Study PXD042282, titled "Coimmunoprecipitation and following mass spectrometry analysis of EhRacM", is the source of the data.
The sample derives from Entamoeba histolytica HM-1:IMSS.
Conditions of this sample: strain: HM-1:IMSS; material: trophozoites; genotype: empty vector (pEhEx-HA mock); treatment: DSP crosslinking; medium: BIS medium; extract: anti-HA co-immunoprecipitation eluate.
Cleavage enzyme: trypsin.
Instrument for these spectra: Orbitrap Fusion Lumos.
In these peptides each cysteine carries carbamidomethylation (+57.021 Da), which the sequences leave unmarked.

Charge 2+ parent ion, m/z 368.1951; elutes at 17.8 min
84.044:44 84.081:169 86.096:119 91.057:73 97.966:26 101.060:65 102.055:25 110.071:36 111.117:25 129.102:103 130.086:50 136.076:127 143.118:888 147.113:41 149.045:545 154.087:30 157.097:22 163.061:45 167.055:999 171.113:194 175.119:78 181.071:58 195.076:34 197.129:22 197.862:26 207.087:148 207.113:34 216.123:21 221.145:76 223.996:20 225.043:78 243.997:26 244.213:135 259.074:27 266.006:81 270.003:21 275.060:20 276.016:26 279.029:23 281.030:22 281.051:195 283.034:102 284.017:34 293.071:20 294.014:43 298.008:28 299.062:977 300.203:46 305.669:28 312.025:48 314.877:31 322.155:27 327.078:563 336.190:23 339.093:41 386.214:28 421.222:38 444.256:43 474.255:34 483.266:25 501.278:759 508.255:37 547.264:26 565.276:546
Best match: AVGSVM(ox)R
Match confidence: 0.99
Modified residues: oxidation on M6 | Molecular formula: C29H54N10O10S | Calculated monoisotopic mass: 734.3745 Da | Mass error: +1.5 ppm | Matched intensity: 32% | Bond coverage: 5 of 6 | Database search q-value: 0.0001
Ion assignments: 175.119 -> y1+ | 322.155 -> y2+ | 421.222 -> y3+ | 508.255 -> y4+ | 565.276 -> y5+ | 171.113 -> b2+ | 444.256 -> y4-CH4SO+ | 501.278 -> y5-CH4SO+ | 547.264 -> y5-H2O+ | 143.118 -> a2+